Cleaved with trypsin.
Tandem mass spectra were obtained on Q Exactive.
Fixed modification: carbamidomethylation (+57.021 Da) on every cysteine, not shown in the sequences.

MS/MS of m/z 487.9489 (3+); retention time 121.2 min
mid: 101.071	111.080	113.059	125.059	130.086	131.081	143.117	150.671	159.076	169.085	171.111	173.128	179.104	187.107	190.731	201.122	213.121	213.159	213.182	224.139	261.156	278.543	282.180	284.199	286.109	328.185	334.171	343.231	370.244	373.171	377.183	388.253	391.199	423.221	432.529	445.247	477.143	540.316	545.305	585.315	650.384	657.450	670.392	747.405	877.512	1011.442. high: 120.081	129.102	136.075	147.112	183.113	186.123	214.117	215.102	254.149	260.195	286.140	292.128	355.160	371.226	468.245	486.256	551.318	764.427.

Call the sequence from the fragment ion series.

Precursor m/z 487.9489 at 3+ works out to 1460.825 Da neutral mass.

y series, C-terminal end first, starting from the mass of water plus a proton (19.018):
y1 147.112: +128.094 = K
y2 260.195: +113.083 = L/I
y3 388.253: +128.058 = Q
y4 551.318: +163.065 = Y
y5 650.384: +99.066 = V
y6 764.427: +114.043 = N
y7 877.512: +113.085 = L/I
Spacing between the final y ion and MH+: 584.32 = a stretch that the mass alone does not identify

b series | from N-terminus | start H+ (1.007):
b2 201.122: +200.115 = a gap, perhaps L/I + S, or T + V
b4 371.226: +170.104 = a gap, perhaps A + V, or G + L/I
b5 486.256: +115.030 = D
b6 585.315: +99.059 = V

Together the steps give <200.115><170.104>DVLNVYQLK, with each open stretch written as its mass. Leu and Ile weigh the same, so both are written L.

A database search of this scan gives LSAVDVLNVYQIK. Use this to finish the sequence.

200.115: LS, 200.116 by calculation
170.104: AV, 170.106 by calculation
Its calculated mass is 1460.824 Da, and the precursor gives 1460.825.

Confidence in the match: 0.99
Ion assignments:
* 101.071 = immonium Q
* 129.102 = y1-H2O
* 130.086 = y1-NH3
* 131.081 = internal SA-CO
* 136.075 = immonium Y
* 143.117 = internal AV-CO
* 147.112 = y1
* 159.076 = internal SA
* 171.111 = internal AV
* 173.128 = a2
* 183.113 = b2-H2O
* 186.123 = internal NV-CO
* 187.107 = internal VD-CO
* 201.122 = b2
* 213.159 = internal VL
* 214.117 = internal NV
* 215.102 = internal VD
* 254.149 = b3-H2O
* 260.195 = y2
* 286.140 = internal AVD
* 292.128 = internal YQ
* 328.185 = internal DVL
* 343.231 = a4
* 370.244 = y3-H2O
* 371.226 = b4
* 373.171 = internal SAVD
* 377.183 = internal NVY
* 388.253 = y3
* 391.199 = internal VYQ
* 468.245 = b5-H2O
* 486.256 = b5
* 551.318 = y4
* 585.315 = b6
* 650.384 = y5
* 747.405 = y6-NH3
* 764.427 = y6
* 877.512 = y7